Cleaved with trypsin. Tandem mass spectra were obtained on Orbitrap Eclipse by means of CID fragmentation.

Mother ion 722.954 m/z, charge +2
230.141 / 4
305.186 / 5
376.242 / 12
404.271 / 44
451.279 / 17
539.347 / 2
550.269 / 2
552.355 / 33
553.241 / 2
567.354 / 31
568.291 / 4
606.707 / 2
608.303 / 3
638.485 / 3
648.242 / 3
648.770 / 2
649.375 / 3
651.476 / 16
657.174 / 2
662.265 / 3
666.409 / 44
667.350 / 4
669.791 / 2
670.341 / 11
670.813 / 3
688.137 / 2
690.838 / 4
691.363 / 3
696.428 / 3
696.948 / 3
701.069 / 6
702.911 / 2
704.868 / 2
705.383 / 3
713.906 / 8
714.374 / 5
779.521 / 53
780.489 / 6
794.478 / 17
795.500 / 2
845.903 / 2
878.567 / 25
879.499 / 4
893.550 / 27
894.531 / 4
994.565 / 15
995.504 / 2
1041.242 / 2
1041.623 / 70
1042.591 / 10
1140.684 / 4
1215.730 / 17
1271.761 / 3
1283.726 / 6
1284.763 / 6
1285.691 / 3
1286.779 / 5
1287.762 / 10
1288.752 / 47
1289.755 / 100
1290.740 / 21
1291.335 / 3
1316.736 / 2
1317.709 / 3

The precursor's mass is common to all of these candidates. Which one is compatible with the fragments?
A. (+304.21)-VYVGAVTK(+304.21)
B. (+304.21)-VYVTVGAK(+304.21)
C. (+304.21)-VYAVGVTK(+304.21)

A
Matched b and y ions by option: 10 for A, 7 for B and 8 for C.

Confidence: 99%
Fragment ions: 404.271: b1, 539.347: a2, 552.355: y2, 567.354: b2, 666.409: b3, 779.521: y5, 794.478: b5, 878.567: y6, 893.550: b6, 994.565: b7, 1041.623: y7